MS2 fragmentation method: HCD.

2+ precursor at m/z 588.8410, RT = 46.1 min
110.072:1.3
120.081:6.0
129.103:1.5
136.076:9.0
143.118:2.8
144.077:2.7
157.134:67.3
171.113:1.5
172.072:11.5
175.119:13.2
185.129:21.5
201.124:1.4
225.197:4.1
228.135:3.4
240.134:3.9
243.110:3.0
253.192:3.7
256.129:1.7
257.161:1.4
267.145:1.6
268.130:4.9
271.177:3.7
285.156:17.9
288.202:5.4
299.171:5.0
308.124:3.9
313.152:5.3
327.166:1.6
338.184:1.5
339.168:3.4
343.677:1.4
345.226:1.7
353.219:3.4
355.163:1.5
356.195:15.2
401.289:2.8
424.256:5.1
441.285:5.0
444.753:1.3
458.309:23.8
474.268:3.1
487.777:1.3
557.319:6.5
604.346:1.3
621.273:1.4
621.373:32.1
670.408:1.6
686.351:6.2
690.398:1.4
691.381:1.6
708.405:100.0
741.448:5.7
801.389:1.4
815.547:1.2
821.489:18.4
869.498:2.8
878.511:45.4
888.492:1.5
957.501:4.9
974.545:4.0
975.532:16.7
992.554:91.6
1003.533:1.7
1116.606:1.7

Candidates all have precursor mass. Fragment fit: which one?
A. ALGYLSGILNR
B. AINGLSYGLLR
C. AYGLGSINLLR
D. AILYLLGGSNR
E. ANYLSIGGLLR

B
b and y ions matched to peaks: 3 for A, 12 for B, 3 for C, 3 for D and 4 for E.

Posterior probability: 99%
Interpreted peaks: 136.076 immonium Y | 143.118 int(GL-CO) | 144.077 int(NG-CO) | 157.134 a2 | 171.113 int(GL) | 172.072 int(NG) | 175.119 y1 | 185.129 b2 | 201.124 int(LS) | 228.135 int(IN) | 271.177 a3 | 285.156 int(ING) | 288.202 y2 | 299.171 b3 | 308.124 int(SYG) | 338.184 b4-H2O | 339.168 b4-NH3 | 356.195 b4 | 401.289 y3 | 441.285 y4-NH3 | 458.309 y4 | 487.777 y9-H2O 2+ | 604.346 y5-NH3 | 621.373 y5 | 690.398 y6-H2O | 691.381 y6-NH3 | 708.405 y6 | 821.489 y7 | 878.511 y8 | 974.545 y9-H2O | 975.532 y9-NH3 | 992.554 y9